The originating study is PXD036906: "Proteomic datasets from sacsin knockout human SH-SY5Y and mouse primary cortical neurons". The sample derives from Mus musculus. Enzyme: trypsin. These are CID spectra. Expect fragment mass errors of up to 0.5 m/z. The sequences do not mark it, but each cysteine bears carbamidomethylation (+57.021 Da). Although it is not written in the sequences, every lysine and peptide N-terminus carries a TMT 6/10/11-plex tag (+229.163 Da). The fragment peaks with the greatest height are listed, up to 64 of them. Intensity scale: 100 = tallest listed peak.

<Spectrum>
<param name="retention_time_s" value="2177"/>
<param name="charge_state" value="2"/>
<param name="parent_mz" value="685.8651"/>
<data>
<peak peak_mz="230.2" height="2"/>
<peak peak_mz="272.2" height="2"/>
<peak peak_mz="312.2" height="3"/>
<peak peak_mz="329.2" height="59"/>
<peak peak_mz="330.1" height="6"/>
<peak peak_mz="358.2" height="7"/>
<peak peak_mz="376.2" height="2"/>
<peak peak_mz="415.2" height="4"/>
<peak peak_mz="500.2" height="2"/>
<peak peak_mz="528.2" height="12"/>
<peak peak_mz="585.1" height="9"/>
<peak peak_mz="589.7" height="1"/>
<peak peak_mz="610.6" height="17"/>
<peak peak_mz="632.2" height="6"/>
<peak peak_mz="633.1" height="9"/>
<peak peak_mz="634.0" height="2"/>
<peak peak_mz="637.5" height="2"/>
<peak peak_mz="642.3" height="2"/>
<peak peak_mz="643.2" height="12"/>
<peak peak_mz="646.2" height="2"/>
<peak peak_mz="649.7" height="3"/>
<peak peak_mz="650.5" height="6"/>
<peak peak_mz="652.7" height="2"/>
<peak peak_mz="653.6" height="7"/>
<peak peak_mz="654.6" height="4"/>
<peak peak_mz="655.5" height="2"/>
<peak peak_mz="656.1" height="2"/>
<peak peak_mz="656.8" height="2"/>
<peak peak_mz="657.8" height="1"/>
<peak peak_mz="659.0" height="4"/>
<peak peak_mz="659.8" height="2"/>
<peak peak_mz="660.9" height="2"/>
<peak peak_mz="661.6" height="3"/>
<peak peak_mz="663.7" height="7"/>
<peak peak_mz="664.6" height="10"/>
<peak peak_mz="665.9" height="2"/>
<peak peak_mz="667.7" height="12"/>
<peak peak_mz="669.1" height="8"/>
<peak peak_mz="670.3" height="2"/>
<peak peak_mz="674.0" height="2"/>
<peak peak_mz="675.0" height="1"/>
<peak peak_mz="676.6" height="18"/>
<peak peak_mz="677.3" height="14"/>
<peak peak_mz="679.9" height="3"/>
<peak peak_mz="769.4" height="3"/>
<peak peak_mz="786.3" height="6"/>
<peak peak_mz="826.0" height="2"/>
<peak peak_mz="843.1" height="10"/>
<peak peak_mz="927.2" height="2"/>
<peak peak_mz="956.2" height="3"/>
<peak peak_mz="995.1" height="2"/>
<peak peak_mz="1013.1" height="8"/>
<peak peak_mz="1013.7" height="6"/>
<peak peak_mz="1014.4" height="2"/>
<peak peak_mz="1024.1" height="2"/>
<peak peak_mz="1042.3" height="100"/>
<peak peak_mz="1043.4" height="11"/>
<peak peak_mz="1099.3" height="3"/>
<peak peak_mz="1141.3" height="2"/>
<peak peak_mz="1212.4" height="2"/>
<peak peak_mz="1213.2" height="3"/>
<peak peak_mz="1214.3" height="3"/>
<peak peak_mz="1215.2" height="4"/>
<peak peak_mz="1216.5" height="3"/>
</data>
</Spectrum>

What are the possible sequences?
#1 QGLGPSGTDGPR: near certain

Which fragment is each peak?
- y3+, 329.2
- y8+, 786.3
- y9+, 843.1
- b1+, 358.2
- b2+, 415.2
- b3+, 528.2
- b6+, 769.4
- b9+, 1042.3
- b10+, 1099.3
- y3-NH3+, 312.2
- b4+ or y6-NH3+, 585.1
- precursor-H2O++, 676.6
- b9+ M+1, 1043.4

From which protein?
General transcription factor 3C polypeptide 5 (Gtf3c5, Q8R2T8), residues 368 to 379.

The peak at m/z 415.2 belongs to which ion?
The peak at m/z 415.2 comes from b2+, that is, the first 2 residues (QG), charge 1+.

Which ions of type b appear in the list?
b1, b2, b3, b6, b9 and b10.

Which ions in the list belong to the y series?
y3, y8 and y9.